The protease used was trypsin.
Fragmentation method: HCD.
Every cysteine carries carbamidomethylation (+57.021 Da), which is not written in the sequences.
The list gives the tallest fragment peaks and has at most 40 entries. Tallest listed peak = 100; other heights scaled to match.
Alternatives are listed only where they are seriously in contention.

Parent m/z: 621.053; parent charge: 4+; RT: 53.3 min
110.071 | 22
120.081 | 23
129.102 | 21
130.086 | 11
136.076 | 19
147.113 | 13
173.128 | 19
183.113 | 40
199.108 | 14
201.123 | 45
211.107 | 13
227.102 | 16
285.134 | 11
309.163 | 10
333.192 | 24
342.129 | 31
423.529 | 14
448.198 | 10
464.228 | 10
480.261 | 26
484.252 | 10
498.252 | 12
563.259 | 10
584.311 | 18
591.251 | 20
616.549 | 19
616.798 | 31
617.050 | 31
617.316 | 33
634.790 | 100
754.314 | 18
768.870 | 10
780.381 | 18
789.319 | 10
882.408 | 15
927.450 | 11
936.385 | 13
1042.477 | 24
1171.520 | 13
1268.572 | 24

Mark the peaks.
147.113 y1 +K, 333.192 y2 +W, 480.261 y3 +F, 617.316 y4 +H, 309.163 y4^2, 780.381 y5 +Y, 927.450 y6 +F, 464.228 y6^2, 1042.477 y7 +D, 1171.520 y8 +E, 1268.572 y9 +P, 634.790 y9^2, 423.529 y9^3, 129.102 y1-H2O, 130.086 y1-NH3, 211.107 b2-H2O, 591.251 b5-H2O, 754.314 b6-H2O, 882.408 b7-H2O, 498.252 b8-H2O^2, 768.870 b13-H2O^2, 201.123 a2, 616.549 p-H2O^4, 616.798 p-NH3^4, 199.108 int. PE-CO, 227.102 int. PE, 285.134 int. HF, 342.129 int. PED, 448.198 int. FYH, 789.319 int. PEDFYH, 110.071 H immonium, 120.081 F immonium, 136.076 Y immonium, 617.050 p-NH3^4 iso1

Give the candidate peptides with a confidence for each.
EVENHYKLSLPEDFYHFWK, 99%